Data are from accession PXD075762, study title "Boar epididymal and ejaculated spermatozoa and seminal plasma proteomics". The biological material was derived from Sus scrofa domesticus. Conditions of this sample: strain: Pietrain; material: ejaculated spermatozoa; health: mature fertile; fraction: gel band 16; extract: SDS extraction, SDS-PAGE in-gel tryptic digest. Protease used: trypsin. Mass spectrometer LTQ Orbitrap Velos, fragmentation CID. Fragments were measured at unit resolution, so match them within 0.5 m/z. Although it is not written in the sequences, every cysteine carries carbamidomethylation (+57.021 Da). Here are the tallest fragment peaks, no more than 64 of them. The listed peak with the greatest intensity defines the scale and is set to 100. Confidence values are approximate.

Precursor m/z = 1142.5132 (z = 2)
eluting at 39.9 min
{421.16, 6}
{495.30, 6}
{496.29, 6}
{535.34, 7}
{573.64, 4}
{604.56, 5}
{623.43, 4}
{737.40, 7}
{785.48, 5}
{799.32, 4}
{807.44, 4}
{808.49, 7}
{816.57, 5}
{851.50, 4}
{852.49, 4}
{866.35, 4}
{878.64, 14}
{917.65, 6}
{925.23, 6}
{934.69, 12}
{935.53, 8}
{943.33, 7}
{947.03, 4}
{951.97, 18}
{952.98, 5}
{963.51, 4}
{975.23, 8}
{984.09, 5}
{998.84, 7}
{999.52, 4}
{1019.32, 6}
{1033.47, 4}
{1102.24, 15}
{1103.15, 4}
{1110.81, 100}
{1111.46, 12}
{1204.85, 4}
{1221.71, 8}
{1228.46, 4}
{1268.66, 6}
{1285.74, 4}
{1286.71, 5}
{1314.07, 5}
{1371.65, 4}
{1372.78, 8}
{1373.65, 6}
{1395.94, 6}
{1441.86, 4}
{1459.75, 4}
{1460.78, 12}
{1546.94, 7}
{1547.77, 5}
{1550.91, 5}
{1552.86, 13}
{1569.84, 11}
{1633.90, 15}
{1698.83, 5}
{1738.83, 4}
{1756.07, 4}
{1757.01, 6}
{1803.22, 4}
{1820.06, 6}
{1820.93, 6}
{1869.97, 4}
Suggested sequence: FAVFGESSSSGTEM[+15.9949]NNKNFSK (prob. 99%)
Modified residues: oxidation on M14
Molecular formula: C97H146N26O36S
Error: +0.2 ppm
Backbone bonds with an ion: 11 of 20
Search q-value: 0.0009
Order not fixed by the main ion series: F1-V3, G5-E6, G11-E13, N16-K17, N18-K21
Peaks accounted for: 495.30: y4, 737.40: y6, 851.50: y7, 1285.74: y11, 1372.78: y12, 1459.75: y13, 1546.94: y14, 1633.90: y15, 1820.06: y17, 984.09: y18 2+, 999.52: b10, 1286.71: b13, 1110.81: y9-NH3, 1441.86: y13-H2O, 807.44: b8-H2O, 1373.65: y12 13C, 1820.93: y17 13C